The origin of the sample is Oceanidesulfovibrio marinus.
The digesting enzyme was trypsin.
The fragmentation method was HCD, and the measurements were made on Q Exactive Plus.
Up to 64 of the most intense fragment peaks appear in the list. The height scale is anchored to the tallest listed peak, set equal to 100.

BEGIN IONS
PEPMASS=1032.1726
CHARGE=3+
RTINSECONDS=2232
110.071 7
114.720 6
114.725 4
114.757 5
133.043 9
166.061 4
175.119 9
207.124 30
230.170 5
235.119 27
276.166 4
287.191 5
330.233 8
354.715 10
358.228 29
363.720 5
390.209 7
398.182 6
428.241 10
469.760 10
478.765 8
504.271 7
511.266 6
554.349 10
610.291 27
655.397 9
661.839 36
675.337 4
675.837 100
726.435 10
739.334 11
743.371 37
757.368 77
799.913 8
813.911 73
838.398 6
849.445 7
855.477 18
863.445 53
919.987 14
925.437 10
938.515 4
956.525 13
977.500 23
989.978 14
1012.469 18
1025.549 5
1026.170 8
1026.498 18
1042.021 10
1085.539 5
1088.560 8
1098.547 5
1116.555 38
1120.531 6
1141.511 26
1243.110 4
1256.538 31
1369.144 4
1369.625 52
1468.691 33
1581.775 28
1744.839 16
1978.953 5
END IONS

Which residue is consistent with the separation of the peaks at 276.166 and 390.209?
The step is 114.043; asparagine (N) has residue mass 114.043 and matches it.

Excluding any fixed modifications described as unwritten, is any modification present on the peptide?
Yes, a TMT 6/10/11-plex tag on the N-terminus and carbamidomethylation on C9.

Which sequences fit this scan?
1) (tmt)-GAPVTAETC(cam)PHYLVLDESSVEGYNTR [99%]

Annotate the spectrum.
175.119: y_1, 276.166: y_2, 390.209: y_3, 610.291: y_5, 739.334: y_6, 838.398: y_7, 925.437: y_8, 1012.469: y_9, 1141.511: y_10, 1256.538: y_11, 1369.625: y_12, 1468.691: y_13, 1581.775: y_14, 1744.839: y_15, 1978.953: y_17, 989.978: y_17++, 1369.144: y_24++, 287.191: b_1, 358.228: b_2, 554.349: b_4, 655.397: b_5, 726.435: b_6, 855.477: b_7, 956.525: b_8, 1116.555: b_9, 675.837: b_11++, 757.368: b_12++, 813.911: b_13++, 863.445: b_14++, 919.987: b_15++, 977.500: b_16++, 1042.021: b_17++, 1085.539: b_18++, 1243.110: b_21++, 938.515: b_8-H2O, 1098.547: b_9-H2O, 330.233: a_2, 1088.560: a_9, 1026.170: precursor-H2O+++, 1026.498: precursor-NH3+++, 207.124: int(PH-CO), 235.119: int(PH), 398.182: int(PHY), 511.266: int(PHYL), 110.071: imm(H), 133.043: imm(C(cam)), 230.170: tag ion

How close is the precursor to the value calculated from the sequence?
That is an error of +1.4 ppm, since the calculated m/z is 1032.1711.

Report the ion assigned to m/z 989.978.
mz=989.978; ion=y_17++; description=the last 17 residues (PHYLVLDESSVEGYNTR), charge 2+

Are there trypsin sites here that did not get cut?
None were missed.